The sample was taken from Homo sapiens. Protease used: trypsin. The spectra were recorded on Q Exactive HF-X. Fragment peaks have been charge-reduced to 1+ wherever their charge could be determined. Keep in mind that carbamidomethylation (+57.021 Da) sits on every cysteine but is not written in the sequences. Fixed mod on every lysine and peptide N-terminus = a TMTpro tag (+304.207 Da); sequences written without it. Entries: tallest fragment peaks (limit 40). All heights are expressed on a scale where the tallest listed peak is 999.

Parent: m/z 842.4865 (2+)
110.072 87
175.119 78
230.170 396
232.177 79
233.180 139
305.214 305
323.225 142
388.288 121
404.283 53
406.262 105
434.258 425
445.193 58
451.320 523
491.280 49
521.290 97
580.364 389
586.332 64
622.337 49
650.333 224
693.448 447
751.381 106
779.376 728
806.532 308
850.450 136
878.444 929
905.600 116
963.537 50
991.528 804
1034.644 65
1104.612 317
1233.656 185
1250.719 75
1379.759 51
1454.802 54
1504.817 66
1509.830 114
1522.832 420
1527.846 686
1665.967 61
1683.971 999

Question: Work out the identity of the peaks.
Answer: y1 = 451.320; y2 = 580.364; y3 = 693.448; y4 = 806.532; y5 = 905.600; y6 = 1034.644; y8 = 1250.719; b1 = 434.258; b2 = 521.290; b3 = 650.333; b4 = 779.376; b5 = 878.444; b6 = 991.528; b7 = 1104.612; b8 = 1233.656; a1 = 406.262; a3 = 622.337; a4 = 751.381; a5 = 850.450; a6 = 963.537; precursor = 1683.971; internal-SEEV = 445.193; cleaved tag = 305.214

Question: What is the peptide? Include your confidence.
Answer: ESEEVIIEK - almost certain, 99%